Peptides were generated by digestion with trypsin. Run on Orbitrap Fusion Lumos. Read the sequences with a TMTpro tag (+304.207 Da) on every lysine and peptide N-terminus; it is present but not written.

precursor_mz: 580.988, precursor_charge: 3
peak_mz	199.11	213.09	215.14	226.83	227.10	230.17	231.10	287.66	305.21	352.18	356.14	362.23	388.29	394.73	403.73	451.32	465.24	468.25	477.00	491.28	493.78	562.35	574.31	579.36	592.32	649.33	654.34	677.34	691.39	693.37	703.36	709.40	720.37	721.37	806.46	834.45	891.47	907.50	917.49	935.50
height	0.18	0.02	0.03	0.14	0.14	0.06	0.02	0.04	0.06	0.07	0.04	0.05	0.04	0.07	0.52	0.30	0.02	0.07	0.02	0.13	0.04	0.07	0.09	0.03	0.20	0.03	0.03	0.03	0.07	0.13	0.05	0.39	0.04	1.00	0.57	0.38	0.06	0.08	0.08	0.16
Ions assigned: y1 +K 451.32; y3 +EE 709.40; y4 +P 806.46; y4²⁺ 403.73; y5 +T 907.50; b1 +G 362.23; b2 +E 491.28; b3 +T 592.32; b4 +Q[+0.9840] 721.37; b5 +L 834.45; b6 +T 935.50; y2-H2O 562.35; y3-H2O 691.39; y4-H2O²⁺ 394.73; b3-H2O 574.31; b4-H2O 703.36; b6-H2O 917.49; a4 693.37; TP internal 199.11; ET-H2O internal 213.09; LT internal 215.14; PE internal 227.10; ET internal 231.10; PEE internal 356.14; cleaved tag 305.21
Shortlist:
#1 GETQ[+0.9840]LTPEEK	99%
PTMs: deamidation on Q4
Calculated monoisotopic mass: 1739.9438 Da
Matched intensity: 87%
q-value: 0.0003